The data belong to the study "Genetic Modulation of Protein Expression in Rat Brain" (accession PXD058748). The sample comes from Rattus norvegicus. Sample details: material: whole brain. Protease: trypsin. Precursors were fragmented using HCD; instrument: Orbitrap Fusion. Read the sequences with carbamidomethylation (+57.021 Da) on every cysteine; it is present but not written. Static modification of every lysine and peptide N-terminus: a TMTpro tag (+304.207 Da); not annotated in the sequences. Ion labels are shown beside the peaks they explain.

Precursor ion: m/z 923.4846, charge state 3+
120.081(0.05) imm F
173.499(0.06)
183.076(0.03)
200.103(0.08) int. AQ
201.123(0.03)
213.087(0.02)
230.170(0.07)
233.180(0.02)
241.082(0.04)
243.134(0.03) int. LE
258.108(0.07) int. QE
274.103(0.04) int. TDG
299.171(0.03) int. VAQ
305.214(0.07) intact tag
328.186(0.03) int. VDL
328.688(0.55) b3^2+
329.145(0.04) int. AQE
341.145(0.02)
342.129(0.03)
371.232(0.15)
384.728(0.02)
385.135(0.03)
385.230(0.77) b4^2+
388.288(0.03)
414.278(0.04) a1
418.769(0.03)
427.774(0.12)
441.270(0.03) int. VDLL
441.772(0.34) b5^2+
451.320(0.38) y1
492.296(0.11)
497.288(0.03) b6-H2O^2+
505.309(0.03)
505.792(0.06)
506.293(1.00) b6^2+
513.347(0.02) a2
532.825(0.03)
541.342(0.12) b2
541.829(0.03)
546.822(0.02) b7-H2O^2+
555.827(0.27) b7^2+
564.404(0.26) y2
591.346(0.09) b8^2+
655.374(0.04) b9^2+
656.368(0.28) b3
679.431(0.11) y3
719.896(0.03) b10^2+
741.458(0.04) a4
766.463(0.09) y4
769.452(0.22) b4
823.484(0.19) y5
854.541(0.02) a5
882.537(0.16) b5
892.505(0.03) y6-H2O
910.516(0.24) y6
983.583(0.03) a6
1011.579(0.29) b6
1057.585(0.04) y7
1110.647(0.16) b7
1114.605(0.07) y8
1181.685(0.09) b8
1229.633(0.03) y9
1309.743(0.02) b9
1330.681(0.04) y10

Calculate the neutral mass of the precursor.
Mass (neutral) 2767.432 Da, computed as (m/z − 1.00728) × 3.

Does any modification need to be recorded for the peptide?
No reportable modification.

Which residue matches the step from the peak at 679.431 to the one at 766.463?
Here the gap is 87.032, a match for serine (S) with its residue mass of 87.032.

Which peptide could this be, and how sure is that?
HVDLLEVAQETDGFSGSDLK [90%]

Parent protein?
Outer mitochondrial transmembrane helix translocase (Atad1, Q505J9), residues 281 to 300.

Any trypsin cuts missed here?
It has none.